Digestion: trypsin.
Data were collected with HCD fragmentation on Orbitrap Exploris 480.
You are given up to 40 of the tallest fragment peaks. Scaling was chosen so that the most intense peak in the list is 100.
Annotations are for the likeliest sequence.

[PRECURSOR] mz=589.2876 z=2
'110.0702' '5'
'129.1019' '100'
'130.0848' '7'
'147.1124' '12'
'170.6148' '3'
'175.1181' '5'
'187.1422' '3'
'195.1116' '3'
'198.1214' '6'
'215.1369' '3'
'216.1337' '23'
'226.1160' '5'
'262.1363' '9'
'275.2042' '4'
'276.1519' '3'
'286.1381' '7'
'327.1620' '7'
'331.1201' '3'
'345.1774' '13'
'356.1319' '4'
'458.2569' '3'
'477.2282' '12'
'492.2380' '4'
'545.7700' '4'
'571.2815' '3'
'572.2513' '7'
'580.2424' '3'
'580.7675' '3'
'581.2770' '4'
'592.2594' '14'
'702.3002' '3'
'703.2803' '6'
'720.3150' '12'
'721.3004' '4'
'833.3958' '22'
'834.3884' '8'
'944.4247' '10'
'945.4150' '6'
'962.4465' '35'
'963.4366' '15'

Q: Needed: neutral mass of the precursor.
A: 1176.561 Da [(m/z − 1.00728) × 2].

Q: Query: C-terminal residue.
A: Residue: lysine (K).

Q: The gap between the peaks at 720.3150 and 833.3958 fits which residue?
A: The residue matching the gap of 113.0808 is leucine or isoleucine (L/I), residue mass 113.0841.

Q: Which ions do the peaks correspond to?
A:
| m/z | ion |
|---|---|
| 147.1124 | y1 |
| 262.1363 | y2 |
| 477.2282 | y4 |
| 592.2594 | y5 |
| 720.3150 | y6 |
| 833.3958 | y7 |
| 962.4465 | y8 |
| 545.7700 | y9++ |
| 216.1337 | b2 |
| 345.1774 | b3 |
| 458.2569 | b4 |
| 129.1019 | y1-H2O |
| 130.0848 | y1-NH3 |
| 702.3002 | y6-H2O |
| 703.2803 | y6-NH3 |
| 944.4247 | y8-H2O |
| 945.4150 | y8-NH3 |
| 198.1214 | b2-H2O |
| 327.1620 | b3-H2O |
| 580.7675 | parent-NH3++ |

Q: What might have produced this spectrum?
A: SKELQDSQDK
P(correct): 0.99
Other contenders: -

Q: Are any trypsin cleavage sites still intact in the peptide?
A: Count: 1. Location: after K2.

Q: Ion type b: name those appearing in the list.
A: b2, b3 and b4.